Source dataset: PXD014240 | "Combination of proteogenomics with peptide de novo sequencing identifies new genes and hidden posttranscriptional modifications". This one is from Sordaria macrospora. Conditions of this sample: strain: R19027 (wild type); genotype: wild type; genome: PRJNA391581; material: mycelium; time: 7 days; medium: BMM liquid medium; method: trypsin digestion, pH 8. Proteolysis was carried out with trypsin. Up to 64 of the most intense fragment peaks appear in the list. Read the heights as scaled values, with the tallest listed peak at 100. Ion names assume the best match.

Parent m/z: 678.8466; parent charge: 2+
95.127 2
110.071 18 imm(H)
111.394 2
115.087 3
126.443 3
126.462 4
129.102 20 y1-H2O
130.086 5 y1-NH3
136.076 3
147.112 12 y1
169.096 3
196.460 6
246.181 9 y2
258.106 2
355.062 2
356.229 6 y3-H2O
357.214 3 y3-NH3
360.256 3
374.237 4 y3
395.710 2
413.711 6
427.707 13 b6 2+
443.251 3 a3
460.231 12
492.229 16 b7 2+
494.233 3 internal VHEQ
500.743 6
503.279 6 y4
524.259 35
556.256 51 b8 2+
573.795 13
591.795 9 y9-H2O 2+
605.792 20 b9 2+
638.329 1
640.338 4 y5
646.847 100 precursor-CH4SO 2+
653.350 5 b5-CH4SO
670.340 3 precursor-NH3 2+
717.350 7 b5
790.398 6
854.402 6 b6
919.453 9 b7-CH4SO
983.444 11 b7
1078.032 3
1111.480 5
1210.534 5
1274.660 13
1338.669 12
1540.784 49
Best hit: RQWM(+15.99)VHEQVK - confident
Modified residues: oxidation on M4
Molecular formula: C59H93N19O16S
Calculated mass: 1355.6768 Da
Bond coverage: 5 of 9
Protein match: Vacuolar protein sorting-associated protein 9a (SMACR_00836, A0A8S9A3A3)
Protein positions: 323-332
Neutral mass: 1355.679 Da
Residues whose order the peaks leave open: R1-V5